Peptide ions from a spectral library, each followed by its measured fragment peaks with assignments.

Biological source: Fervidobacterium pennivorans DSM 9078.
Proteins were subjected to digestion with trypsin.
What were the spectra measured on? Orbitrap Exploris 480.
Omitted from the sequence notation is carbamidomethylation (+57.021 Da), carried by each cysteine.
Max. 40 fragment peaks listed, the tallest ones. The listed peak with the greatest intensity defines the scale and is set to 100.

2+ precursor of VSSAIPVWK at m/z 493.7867
[120.081,15%]
[129.102,44%] y1-18
[130.086,12%] y1-17
[136.076,33%]
[147.113,24%] y1
[159.113,23%] a2
[169.097,10%] b2-18
[169.133,51%]
[183.149,28%]
[187.107,14%] b2
[197.128,37%]
[211.144,58%]
[226.553,40%]
[231.124,11%]
[233.128,22%]
[246.181,44%]
[261.123,17%]
[266.162,13%]
[279.149,10%]
[294.182,9%]
[310.212,29%]
[333.194,22%] y2
[341.705,11%]
[350.181,14%]
[379.247,10%]
[407.265,11%]
[450.281,18%]
[456.317,100%]
[527.283,9%]
[529.313,56%] y4
[568.324,9%]
[652.436,31%]
[653.440,47%]
[683.405,9%]
[710.398,14%]
[711.402,30%]
[712.396,18%]
[779.455,9%]
[800.471,14%] y7
[887.497,14%] y8
Match probability: 99%

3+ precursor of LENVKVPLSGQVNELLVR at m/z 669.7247
[120.081,47%]
[129.102,99%]
[136.076,96%]
[147.113,17%]
[159.092,19%]
[175.119,35%] y1
[183.149,16%]
[185.128,16%]
[186.088,18%] GQ internal
[186.123,16%]
[201.087,27%]
[215.139,71%] a2
[226.560,31%]
[227.175,26%] LL internal
[229.119,15%]
[235.144,15%]
[243.134,76%] b2
[259.091,16%]
[330.129,29%]
[356.219,19%] ELL internal
[357.176,22%] b3
[372.175,25%]
[387.273,21%] y3
[427.255,16%]
[441.283,17%] NVKV internal
[443.213,47%]
[456.244,16%] b4
[472.277,22%]
[485.265,15%]
[500.356,27%] y4
[511.275,16%]
[528.305,24%]
[556.301,37%]
[629.399,23%] y5
[683.410,34%] b6
[743.440,100%] y6
[842.509,50%] y7
[897.518,15%]
[1114.619,23%] y10
[1324.761,37%] y12
Match probability: 99%